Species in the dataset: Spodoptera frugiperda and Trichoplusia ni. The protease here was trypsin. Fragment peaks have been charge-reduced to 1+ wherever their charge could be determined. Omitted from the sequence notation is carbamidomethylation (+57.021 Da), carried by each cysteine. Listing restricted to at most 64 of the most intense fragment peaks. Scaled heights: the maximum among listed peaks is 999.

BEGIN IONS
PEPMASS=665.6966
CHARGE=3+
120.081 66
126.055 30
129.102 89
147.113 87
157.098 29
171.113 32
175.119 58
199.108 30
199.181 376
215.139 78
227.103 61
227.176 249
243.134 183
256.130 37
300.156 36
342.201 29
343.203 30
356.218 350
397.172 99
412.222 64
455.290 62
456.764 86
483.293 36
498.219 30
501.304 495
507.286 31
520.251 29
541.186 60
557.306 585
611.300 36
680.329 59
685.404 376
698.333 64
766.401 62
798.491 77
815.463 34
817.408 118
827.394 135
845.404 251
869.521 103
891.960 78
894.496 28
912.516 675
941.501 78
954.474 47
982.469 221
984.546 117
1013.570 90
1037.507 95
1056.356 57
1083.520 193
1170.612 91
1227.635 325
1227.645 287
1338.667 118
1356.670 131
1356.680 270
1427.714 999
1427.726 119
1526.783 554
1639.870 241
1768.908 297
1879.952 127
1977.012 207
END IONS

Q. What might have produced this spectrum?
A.
- ILELVAEGGEDAIKPSPTR 99%

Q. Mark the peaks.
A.
- y1, 175.12
- y5, 557.31
- y6, 685.40
- y6 2+, 343.20
- y7, 798.49
- y8, 869.52
- y9, 984.55
- y11, 1170.61
- y12, 1227.64
- y13, 1356.68
- y14, 1427.71
- y15, 1526.78
- y16, 1639.87
- y17, 1768.91
- y18 2+, 941.50
- b2, 227.18
- b3, 356.22
- y13-H2O, 1338.67
- a2, 199.18
- VA internal, 171.11
- PT internal, 199.11
- LE-CO internal, 215.14
- LE internal, 243.13
- VAE internal, 300.16
- ELV internal, 342.20
- LELV internal, 455.29